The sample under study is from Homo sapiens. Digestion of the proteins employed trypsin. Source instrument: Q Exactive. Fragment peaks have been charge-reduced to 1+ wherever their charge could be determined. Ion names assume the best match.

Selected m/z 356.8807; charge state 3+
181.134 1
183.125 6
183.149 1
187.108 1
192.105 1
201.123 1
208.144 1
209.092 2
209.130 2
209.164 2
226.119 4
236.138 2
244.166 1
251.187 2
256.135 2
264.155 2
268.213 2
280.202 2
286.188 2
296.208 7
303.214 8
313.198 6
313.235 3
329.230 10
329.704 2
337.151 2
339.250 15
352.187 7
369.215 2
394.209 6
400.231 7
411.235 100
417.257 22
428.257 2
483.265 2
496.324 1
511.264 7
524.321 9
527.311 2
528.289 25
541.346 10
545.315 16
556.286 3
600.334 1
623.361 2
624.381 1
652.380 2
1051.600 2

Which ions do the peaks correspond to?
- 303.214: y2
- 417.257: y3
- 209.130: y3++
- 545.315: y4
- 329.704: y5++
- 183.125: b1
- 296.208: b2
- 411.235: b3
- 524.321: b4
- 652.380: b5
- 286.188: y2-NH3
- 400.231: y3-NH3
- 528.289: y4-NH3
- 394.209: b3-NH3
- 268.213: a2
- 496.324: a4
- 624.381: a5

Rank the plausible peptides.
  [+26.0157]-RLDIQNKR (fairly confident, 85%)

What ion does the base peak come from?
Identity of m/z 411.235: b3 - the first 3 residues (RLD), charge 1+.

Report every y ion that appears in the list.
y2, y3, y4 and y5.